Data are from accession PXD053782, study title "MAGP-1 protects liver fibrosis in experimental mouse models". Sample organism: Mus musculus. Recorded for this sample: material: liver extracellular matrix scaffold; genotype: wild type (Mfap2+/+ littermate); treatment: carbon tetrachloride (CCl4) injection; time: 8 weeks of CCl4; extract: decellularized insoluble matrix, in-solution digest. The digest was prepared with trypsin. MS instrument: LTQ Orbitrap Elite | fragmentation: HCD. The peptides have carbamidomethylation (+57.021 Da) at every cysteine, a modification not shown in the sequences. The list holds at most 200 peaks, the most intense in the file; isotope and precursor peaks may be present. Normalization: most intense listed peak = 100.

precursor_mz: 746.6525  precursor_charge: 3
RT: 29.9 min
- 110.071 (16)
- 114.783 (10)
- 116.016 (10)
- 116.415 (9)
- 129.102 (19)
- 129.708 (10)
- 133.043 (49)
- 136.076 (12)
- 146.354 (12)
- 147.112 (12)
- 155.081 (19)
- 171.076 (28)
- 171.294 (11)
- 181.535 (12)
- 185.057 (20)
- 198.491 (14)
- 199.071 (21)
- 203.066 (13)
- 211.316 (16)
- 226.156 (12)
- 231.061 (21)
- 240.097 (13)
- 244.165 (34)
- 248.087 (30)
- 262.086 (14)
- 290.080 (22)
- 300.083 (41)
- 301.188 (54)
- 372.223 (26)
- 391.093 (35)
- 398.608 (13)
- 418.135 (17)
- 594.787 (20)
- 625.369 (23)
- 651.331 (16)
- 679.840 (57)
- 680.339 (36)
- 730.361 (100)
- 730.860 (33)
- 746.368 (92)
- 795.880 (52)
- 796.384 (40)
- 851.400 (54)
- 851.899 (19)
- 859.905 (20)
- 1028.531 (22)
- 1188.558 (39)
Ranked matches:
1) DDCEQMTGLCSCRPGVAGPK - confident, 99%
Modified residues: only the fixed ones
Formula: C87H144N28O33S4
Precursor error: +1.0 ppm
Share of listed intensity explained: 68%
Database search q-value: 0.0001
Protein match: Agrin (Agrn, A2ASQ1)
Observed mass: 2236.936 Da
Stretches of unproven order: S11-R13, P14-V16
Interpreted peaks: 147.112 y1, 244.165 y2, 301.188 y3, 372.223 y4, 625.369 y7, 1028.531 y10, 1188.558 y11, 594.787 y11++, 651.331 y12++, 679.840 y13++, 730.361 y14++, 795.880 y15++, 859.905 y16++, 231.061 b2, 391.093 b3, 129.102 y1-H2O, 226.156 y2-H2O, 851.400 y16-NH3++, 203.066 a2, 155.081 PG internal, 262.086 CE-CO internal, 290.080 CE internal, 133.043 imm C(cam), 680.339 y13++ iso1, 730.860 y14++ iso1, 796.384 y15++ iso1, 851.899 y16-NH3++ iso1